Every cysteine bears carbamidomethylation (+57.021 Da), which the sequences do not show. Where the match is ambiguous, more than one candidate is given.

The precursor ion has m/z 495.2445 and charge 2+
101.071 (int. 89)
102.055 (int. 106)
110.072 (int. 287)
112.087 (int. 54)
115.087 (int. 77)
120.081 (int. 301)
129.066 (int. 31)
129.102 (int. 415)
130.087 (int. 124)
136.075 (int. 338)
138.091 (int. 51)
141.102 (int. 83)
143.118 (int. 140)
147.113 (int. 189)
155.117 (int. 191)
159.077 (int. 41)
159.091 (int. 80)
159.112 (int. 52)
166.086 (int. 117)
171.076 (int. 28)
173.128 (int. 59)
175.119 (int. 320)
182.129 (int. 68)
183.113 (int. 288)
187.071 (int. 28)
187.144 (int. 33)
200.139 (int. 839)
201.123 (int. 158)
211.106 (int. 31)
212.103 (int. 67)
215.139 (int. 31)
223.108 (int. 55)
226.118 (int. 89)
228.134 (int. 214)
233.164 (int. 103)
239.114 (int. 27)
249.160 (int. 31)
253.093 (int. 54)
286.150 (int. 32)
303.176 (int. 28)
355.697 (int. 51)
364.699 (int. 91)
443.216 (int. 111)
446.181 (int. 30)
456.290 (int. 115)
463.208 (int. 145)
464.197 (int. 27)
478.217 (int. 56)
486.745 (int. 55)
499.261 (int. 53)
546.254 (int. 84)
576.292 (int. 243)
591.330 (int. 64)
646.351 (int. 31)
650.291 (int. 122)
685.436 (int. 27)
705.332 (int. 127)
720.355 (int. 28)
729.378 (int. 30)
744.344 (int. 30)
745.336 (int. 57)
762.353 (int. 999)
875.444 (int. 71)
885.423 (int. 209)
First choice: NLGELCQR (prob. 99%)
Matched intensity: 42%; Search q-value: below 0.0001; Measured neutral mass: 988.474 Da
Peak annotations: {"762.353": "y6", "200.139": "a2", "175.119": "y1", "576.292": "y4", "228.134": "b2", "463.208": "y3", "705.332": "y5", "102.055": "immonium E", "101.071": "immonium Q", "875.444": "y7", "745.336": "y6-NH3", "112.087": "immonium R-NH3", "286.150": "y2-NH3", "211.106": "b2-NH3", "446.181": "y3-NH3", "744.344": "y6-H2O", "303.176": "y2"}

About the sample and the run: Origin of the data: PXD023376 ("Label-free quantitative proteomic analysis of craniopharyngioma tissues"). The biological source of the sample is Homo sapiens. The sample: material: tumor tissue; clinical group: papillary craniopharyngioma. The protease used was trypsin. Instrument: Q Exactive Plus (fragmentation by HCD).